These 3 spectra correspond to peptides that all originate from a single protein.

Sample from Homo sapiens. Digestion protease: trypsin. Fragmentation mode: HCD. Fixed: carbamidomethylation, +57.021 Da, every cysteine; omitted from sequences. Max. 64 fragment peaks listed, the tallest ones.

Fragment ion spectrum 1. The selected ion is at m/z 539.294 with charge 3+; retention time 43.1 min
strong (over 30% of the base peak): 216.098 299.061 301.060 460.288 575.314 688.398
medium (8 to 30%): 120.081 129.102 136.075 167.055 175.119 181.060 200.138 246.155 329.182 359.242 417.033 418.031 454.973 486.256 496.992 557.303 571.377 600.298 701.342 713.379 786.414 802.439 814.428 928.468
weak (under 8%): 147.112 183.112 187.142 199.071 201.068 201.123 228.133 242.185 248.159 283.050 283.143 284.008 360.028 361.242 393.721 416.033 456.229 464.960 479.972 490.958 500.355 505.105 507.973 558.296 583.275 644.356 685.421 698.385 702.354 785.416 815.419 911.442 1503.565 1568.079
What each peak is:
- y1+, 175.119
- y2+, 246.155
- y3+, 359.242
- y4+, 460.288
- y5+, 575.314
- y6+, 688.398
- y7+, 802.439
- y11++, 644.356
- b2+, 216.098
- b3+, 329.182
- b6+, 701.342
- b7+, 814.428
- b8+, 928.468
- y5-H2O+, 557.303
- y7-NH3+, 785.416
- b2-NH3+, 199.071
- b8-NH3+, 911.442
- b8-NH3++, 456.229
- internal IN-CO, 200.138
- internal IN, 228.133
- internal IK, 242.185
- internal IKN(+0.98)E, 486.256
Candidate peptides:
* SQIKN(+0.98)EINIDTLAR	confident, 99%

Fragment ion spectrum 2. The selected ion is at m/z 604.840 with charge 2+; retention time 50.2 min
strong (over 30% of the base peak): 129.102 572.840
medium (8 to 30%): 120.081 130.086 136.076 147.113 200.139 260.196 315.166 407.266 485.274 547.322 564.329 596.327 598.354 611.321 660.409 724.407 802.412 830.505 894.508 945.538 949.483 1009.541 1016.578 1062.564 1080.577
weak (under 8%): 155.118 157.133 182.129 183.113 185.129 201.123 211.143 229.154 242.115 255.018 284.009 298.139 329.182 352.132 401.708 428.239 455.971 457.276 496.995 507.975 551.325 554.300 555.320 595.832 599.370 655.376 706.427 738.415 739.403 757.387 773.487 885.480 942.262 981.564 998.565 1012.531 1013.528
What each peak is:
- y1+, 147.113
- y2+, 260.196
- y3+, 407.266
- y4+, 554.300
- y5+, 611.321
- y6+, 724.407
- y8+, 894.508
- y9+, 1009.541
- y10+, 1080.577
- b2+, 200.139
- b3+, 315.166
- b5+, 485.274
- b6+, 598.354
- b7+, 655.376
- b8+, 802.412
- b8++, 401.708
- b9+, 949.483
- b10+, 1062.564
- y1-H2O+, 129.102
- y1-NH3+, 130.086
- y5-CH4SO+, 547.322
- y6-CH4SO+, 660.409
- y7-CH4SO+, 773.487
- y9-CH4SO+, 945.538
- y10-CH4SO+, 1016.578
- b2-H2O+, 182.129
- b2-NH3+, 183.113
- b3-NH3+, 298.139
- b8-CH4SO+, 738.415
- b9-CH4SO+, 885.480
- b10-CH4SO+, 998.565
- a5+, 457.276
- precursor-CH4SO++, 572.840
- precursor-H2O++, 595.832
- precursor-NH3++, 596.327
- internal GM(+15.99)F, 352.132
- imm F, 120.081
Candidate peptides:
* KADGLLGM(+15.99)FLK	confident, 99%

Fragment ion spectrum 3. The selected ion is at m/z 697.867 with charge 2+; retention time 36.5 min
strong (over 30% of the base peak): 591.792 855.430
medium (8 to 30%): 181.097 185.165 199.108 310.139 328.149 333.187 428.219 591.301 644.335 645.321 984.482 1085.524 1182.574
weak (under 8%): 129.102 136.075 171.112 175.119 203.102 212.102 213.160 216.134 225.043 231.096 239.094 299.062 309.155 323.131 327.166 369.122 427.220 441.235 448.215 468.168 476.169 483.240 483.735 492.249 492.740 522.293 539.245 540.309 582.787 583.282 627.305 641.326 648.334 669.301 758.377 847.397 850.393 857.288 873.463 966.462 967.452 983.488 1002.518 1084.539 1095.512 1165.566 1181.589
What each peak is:
- y1+, 175.119
- y3+, 333.187
- y4+, 448.215
- y6+, 644.335
- y7+, 758.377
- y8+, 855.430
- y8++, 428.219
- y9+, 984.482
- y9++, 492.740
- y10+, 1085.524
- y11+, 1182.574
- y11++, 591.792
- y12++, 648.334
- b2+, 213.160
- b5+, 540.309
- y6-NH3+, 627.305
- y9-H2O+, 966.462
- y9-NH3+, 967.452
- y9-H2O++, 483.735
- y11-H2O++, 582.787
- y11-NH3++, 583.282
- b5-H2O+, 522.293
- a2+, 185.165
- internal PT-CO, 171.112
- internal PT-H2O, 181.097
- internal PT, 199.108
- internal TQ(+0.98)-CO, 203.102
- internal PN, 212.102
- internal TQ(+0.98), 231.096
- internal PNP, 309.155
- internal PTQ(+0.98)-H2O, 310.139
- internal PTQ(+0.98), 328.149
- internal LPTQ(+0.98), 441.235
- internal PTQ(+0.98)PN, 539.245
Candidate peptides:
* VLPTQ(+0.98)PNPVDASR	confident, 99%

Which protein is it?
ER membrane protein complex subunit 1 (EMC1, Q8N766).

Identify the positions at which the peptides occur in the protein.
VLPTQPNPVDASR (276-288), KADGLLGMFLK (476-486), SQIKNEINIDTLAR (514-527).

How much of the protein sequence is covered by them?
4% of the sequence (38 out of 993 residues).